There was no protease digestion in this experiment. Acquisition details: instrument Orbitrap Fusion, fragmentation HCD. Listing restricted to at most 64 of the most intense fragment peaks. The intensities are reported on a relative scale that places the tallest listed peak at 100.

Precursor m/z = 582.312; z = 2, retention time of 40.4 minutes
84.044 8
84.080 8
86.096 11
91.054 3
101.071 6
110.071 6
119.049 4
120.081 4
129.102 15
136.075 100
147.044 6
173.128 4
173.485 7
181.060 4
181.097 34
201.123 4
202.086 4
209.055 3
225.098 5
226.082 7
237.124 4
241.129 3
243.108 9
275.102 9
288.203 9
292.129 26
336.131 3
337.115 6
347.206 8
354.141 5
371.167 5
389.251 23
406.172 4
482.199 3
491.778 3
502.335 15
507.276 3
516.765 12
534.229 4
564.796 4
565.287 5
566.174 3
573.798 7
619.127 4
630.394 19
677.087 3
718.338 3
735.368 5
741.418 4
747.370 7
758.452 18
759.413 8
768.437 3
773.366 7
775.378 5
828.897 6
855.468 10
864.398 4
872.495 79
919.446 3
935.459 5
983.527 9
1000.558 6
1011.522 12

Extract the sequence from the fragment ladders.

In neutral form, the 2+ precursor at m/z 582.312 has a mass of 1162.609 Da.

y series, reading in from the C-terminus, initial value water plus a proton (19.018):
y2 288.203: +269.185 = a gap consistent with L/I + R
y3 389.251: +101.048 = T
y4 502.335: +113.084 = L/I
y5 630.394: +128.059 = Q
y6 758.452: +128.058 = Q
y7 872.495: +114.043 = N
y8 1000.558: +128.063 = Q
The whole peptide (MH+) lies 163.06 above the last y ion, matching Y

b series (read from the N-terminus; start 1.007, a proton):
b2 292.129: +291.122 = a gap consistent with Q + Y
b3 406.172: +114.043 = N
b4 534.229: +128.057 = Q
b6 775.378: +241.149 = a gap consistent with L/I + Q
MH+ minus water minus the last b ion: 370.23 = a gap (residues unknown)

Reading, N- to C-terminus: YQNQQLT{269.185} (unresolved stretches are given as masses). L stands for leucine or isoleucine, which have the same mass.

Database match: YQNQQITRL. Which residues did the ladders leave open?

Gap 269.185 -> RL (269.185)
Whole peptide: calculated 1162.609 Da, measured 1162.609.

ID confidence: 99%
Peak annotations:
* 288.203 = y2
* 389.251 = y3
* 502.335 = y4
* 630.394 = y5
* 758.452 = y6
* 872.495 = y7
* 1000.558 = y8
* 292.129 = b2
* 406.172 = b3
* 534.229 = b4
* 775.378 = b6
* 516.765 = b8 2+
* 855.468 = y7-NH3
* 983.527 = y8-NH3
* 491.778 = y8-H2O 2+
* 275.102 = b2-NH3
* 573.798 = precursor-NH3 2+
* 243.108 = int(QN)
* 371.167 = int(QNQ)
* 84.044 = imm(Q-NH3)
* 86.096 = imm(L/I)
* 101.071 = imm(Q)
* 136.075 = imm(Y)